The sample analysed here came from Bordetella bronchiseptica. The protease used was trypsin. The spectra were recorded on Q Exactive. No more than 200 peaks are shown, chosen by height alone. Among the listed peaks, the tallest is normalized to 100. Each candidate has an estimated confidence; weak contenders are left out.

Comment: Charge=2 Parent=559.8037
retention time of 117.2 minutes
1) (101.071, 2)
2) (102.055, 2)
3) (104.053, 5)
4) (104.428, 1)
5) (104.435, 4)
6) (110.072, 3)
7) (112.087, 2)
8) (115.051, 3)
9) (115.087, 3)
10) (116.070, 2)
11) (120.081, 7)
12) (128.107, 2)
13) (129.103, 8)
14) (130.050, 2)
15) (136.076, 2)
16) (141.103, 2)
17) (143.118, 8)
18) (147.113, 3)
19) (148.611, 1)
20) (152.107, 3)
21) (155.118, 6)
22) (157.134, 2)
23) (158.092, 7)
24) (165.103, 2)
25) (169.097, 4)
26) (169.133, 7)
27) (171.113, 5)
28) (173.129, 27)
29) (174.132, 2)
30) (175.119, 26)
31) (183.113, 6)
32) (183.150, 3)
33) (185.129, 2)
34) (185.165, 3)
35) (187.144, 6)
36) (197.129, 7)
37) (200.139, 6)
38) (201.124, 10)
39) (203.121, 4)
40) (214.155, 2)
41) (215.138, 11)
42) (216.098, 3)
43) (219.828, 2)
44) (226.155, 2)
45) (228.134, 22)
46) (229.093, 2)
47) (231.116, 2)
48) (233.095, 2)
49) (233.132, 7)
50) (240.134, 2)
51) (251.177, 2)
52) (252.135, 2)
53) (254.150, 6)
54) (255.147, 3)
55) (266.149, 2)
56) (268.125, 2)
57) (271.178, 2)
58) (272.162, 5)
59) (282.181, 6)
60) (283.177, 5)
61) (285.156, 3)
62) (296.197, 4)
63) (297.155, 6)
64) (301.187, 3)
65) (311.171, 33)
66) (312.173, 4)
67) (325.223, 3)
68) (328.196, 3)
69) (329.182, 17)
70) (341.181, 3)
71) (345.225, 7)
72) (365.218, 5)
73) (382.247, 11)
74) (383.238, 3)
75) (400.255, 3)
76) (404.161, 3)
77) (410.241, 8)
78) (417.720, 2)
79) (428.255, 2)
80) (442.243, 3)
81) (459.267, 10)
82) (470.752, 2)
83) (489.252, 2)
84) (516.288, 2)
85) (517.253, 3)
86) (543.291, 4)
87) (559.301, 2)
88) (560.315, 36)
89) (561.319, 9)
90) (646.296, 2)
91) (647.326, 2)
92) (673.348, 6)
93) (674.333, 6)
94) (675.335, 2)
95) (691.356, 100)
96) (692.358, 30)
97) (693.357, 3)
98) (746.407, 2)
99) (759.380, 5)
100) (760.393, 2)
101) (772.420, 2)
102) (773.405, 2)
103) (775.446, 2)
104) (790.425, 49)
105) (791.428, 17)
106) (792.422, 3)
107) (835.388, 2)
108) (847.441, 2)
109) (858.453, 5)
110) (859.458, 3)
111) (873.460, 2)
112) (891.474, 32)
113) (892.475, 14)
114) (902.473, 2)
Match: GGLTVMTNGIR 99%
PTMs: none
Molecular formula: C46H83N15O15S
Calculated monoisotopic mass: 1117.5914 Da
Precursor mass error: +1.3 ppm
Share of listed intensity explained: 70%
Bonds covered: 7 of 10
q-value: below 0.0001
Residues the ladder does not order: M6-T7, G9-I10
Fragment annotation: 175.119 (y1), 345.225 (y3), 459.267 (y4), 691.356 (y6), 790.425 (y7), 891.474 (y8), 115.051 (b2), 228.134 (b3), 329.182 (b4), 428.255 (b5), 158.092 (y1-NH3), 271.178 (y2-NH3), 328.196 (y3-NH3), 442.243 (y4-NH3), 543.291 (y5-NH3), 673.348 (y6-H2O), 674.333 (y6-NH3), 772.420 (y7-H2O), 773.405 (y7-NH3), 873.460 (y8-H2O), 311.171 (b4-H2O), 410.241 (b5-H2O), 200.139 (a3), 301.187 (a4), 400.255 (a5), 143.118 (int(GL-CO)), 171.113 (int(GL)), 173.129 (int(TV-CO)), 183.113 (int(TV-H2O)), 187.144 (int(LT-CO)), 197.129 (int(LT-H2O)), 201.124 (int(TV)), 203.121 (int(VM-CO)), 215.138 (int(LT)), 216.098 (int(TN)), 231.116 (int(VM)), 233.095 (int(MT)), 254.150 (int(GLT-H2O)), 272.162 (int(GLT)), 285.156 (int(NGI)), 404.161 (int(MTNG)), 104.053 (M immonium), 112.087 (R-NH3 immonium), 174.132 (int(TV-CO) isotope), 312.173 (b4-H2O isotope), 675.335 (y6-NH3 isotope), 692.358 (y6 isotope), 693.357 (y6 2nd isotope), 791.428 (y7 isotope), 892.475 (y8 isotope)